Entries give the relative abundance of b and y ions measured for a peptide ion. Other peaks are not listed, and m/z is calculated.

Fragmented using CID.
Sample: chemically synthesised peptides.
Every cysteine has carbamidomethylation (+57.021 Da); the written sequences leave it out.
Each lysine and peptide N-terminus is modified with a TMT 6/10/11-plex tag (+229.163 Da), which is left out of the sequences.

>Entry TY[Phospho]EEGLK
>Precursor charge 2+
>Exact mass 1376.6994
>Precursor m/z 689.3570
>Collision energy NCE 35
ion 331.2179: 0.11 [b1]
ion 338.2156: 0.02 [y4²⁺]
ion 376.2757: 1.00 [y1]
ion 402.7369: 0.01 [y5²⁺]
ion 489.3598: 0.23 [y2]
ion 524.2517: 0.02 [y6²⁺]
ion 546.3813: 0.75 [y3]
ion 574.2476: 0.12 [b2]
ion 675.4238: 0.42 [y4]
ion 703.2902: 0.24 [b3]
ion 804.4664: 0.24 [y5]
ion 832.3327: 0.50 [b4]
ion 889.3542: 0.18 [b5]
ion 1002.4382: 0.49 [b6]
ion 1047.4961: 0.13 [y6]

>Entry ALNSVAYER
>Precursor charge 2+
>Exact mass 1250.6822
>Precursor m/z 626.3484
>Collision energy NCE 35
ion 175.1190: 0.02 [y1]
ion 269.6346: 0.06 [y4²⁺]
ion 301.2073: 0.34 [b1]
ion 304.1616: 0.04 [y2]
ion 414.2914: 0.25 [b2]
ion 467.2249: 0.07 [y3]
ion 528.3343: 0.24 [b3]
ion 538.2620: 0.19 [y4]
ion 615.3663: 0.27 [b4]
ion 637.3304: 0.12 [y5]
ion 714.4348: 0.55 [b5]
ion 724.3624: 0.24 [y6]
ion 785.4719: 1.00 [b6]
ion 838.4053: 0.38 [y7]
ion 948.5352: 0.46 [b7]
ion 951.4894: 0.49 [y8]
ion 1077.5778: 0.99 [b8]

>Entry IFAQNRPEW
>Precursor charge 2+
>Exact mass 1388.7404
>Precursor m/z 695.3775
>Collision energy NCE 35
ion 343.2543: 0.44 [b1]
ion 431.1925: 0.18 [y3]
ion 450.7198: 0.02 [y7²⁺]
ion 480.2849: 0.70 [b6²⁺]
ion 490.3227: 0.31 [b2]
ion 528.8112: 0.08 [b7²⁺]
ion 561.3598: 0.26 [b3]
ion 587.2936: 0.08 [y4]
ion 593.3325: 0.90 [b8²⁺]
ion 689.4184: 0.10 [b4]
ion 701.3365: 0.04 [y5]
ion 803.4613: 0.18 [b5]
ion 829.3951: 0.11 [y6]
ion 900.4323: 0.32 [y7]
ion 959.5624: 0.15 [b6]
ion 1047.5006: 1.00 [y8]

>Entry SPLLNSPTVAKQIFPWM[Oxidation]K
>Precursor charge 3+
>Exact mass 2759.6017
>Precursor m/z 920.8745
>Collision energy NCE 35
ion 317.2022: 0.12 [b1]
ion 640.4232: 0.12 [b4]
ion 754.4661: 0.12 [b5]
ion 783.9846: 0.50 [b11²⁺]
ion 806.4432: 0.62 [y4]
ion 841.4981: 0.12 [b6]
ion 848.0139: 0.75 [b12²⁺]
ion 904.5559: 0.50 [b13²⁺]
ion 953.5116: 0.38 [y5]
ion 960.5627: 0.12 [y12²⁺]
ion 978.0901: 0.88 [b14²⁺]
ion 1061.1002: 0.25 [y14²⁺]
ion 1222.7106: 1.00 [y17²⁺]

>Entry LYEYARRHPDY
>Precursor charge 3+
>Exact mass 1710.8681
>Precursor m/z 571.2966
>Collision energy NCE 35
ion 343.2543: 0.07 [b1]
ion 394.1609: 0.14 [y3]
ion 457.7332: 0.14 [y7²⁺]
ion 506.3176: 0.07 [b2]
ion 513.2845: 0.21 [b6²⁺]
ion 531.2198: 0.43 [y4]
ion 539.2649: 1.00 [y8²⁺]
ion 591.3351: 0.29 [b7²⁺]
ion 635.3602: 0.64 [b3]
ion 685.3178: 0.14 [y10²⁺]
ion 687.3209: 0.14 [y5]

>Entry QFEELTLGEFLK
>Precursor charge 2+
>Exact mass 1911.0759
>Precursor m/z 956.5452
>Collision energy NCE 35
ion 358.2288: 0.12 [b1]
ion 376.2757: 0.28 [y1]
ion 489.3598: 0.12 [y2]
ion 505.2972: 0.08 [b2]
ion 518.8157: 0.01 [y7²⁺]
ion 634.3398: 0.17 [b3]
ion 636.4282: 0.24 [y3]
ion 639.8790: 0.02 [y9²⁺]
ion 763.3824: 0.30 [b4]
ion 765.4708: 0.11 [y4]
ion 822.4922: 1.00 [y5]
ion 876.4664: 0.28 [b5]
ion 935.5764: 0.54 [y6]
ion 977.5141: 0.15 [b6]
ion 1036.6240: 0.15 [y7]
ion 1090.5981: 0.07 [b7]
ion 1147.6196: 0.04 [b8]
ion 1149.7081: 0.15 [y8]
ion 1276.6622: 0.10 [b9]
ion 1278.7506: 0.18 [y9]
ion 1407.7932: 0.05 [y10]
ion 1423.7307: 0.04 [b10]
ion 1536.8147: 0.04 [b11]
ion 1554.8617: 0.05 [y11]

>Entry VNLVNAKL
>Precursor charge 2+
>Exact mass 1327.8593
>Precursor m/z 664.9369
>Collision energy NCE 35
ion 329.2386: 0.25 [b1]
ion 387.2578: 0.02 [y5²⁺]
ion 443.2816: 0.32 [b2]
ion 489.3598: 0.19 [y2]
ion 500.8213: 0.03 [y7²⁺]
ion 556.3656: 0.42 [b3]
ion 560.3969: 0.16 [y3]
ion 599.3896: 1.00 [b7²⁺]
ion 655.4340: 0.35 [b4]
ion 674.4398: 0.40 [y4]
ion 769.4769: 0.19 [b5]
ion 773.5082: 0.43 [y5]
ion 840.5141: 0.14 [b6]
ion 886.5923: 0.17 [y6]
ion 1000.6353: 0.59 [y7]